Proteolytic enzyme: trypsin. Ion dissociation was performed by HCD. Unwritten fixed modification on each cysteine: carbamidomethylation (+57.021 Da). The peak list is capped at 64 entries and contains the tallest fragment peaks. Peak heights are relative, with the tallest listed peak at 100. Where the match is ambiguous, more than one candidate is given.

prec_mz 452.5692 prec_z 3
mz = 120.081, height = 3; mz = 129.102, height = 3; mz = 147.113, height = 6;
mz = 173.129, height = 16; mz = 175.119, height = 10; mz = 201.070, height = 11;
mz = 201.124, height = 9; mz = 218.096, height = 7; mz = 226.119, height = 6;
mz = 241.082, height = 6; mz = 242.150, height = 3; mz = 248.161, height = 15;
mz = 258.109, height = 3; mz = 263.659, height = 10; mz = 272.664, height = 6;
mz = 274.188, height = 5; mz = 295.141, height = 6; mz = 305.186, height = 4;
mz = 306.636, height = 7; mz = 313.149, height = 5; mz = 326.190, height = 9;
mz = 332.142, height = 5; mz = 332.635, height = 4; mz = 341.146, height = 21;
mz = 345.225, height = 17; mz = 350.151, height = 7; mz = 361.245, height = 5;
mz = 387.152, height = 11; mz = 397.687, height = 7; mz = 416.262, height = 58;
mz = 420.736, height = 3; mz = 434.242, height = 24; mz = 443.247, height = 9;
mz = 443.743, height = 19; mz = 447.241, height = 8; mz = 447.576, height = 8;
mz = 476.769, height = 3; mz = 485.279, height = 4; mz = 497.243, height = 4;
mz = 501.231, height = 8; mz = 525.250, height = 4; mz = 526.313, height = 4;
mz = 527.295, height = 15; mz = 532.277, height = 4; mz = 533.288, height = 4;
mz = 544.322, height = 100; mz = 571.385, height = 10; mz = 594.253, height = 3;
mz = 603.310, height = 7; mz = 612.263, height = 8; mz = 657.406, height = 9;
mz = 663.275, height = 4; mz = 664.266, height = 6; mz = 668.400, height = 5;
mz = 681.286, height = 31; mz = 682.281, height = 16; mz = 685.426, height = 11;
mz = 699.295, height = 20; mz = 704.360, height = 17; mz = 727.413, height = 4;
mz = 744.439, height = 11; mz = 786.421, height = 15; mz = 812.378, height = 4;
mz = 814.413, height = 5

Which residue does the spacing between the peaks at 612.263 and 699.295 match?
The gap comes to 87.032. The residue that fits is serine (S), residue mass 87.032.

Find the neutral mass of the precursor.
The neutral mass is 1354.686 Da, from (m/z − 1.00728) × 3.

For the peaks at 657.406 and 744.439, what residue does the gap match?
The gap comes to 87.033. The residue that fits is serine (S), residue mass 87.032.

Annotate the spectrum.
- y1+ +R, 175.12
- y2+ +V, 274.19
- y3+ +A, 345.23
- y4+ +A, 416.26
- y5+ +Q, 544.32
- y5++, 272.66
- y6+ +L, 657.41
- y7+ +S, 744.44
- y9++ +PQ, 485.28
- b2+ +QE, 258.11
- b3+ +E, 387.15
- b5+ +PQ, 612.26
- b6+ +S, 699.30
- b7+ +L, 812.38
- y5-NH3+, 527.30
- y7-NH3+, 727.41
- y9-NH3++, 476.77
- b2-NH3+, 241.08
- b5-H2O+, 594.25
- b6-H2O+, 681.29
- SL-CO internal, 173.13
- SL internal, 201.12
- PQ internal, 226.12
- LQ internal, 242.15
- PQS-H2O internal, 295.14
- PQS internal, 313.15

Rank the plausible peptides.
QEEPQSLQAAVR 0.99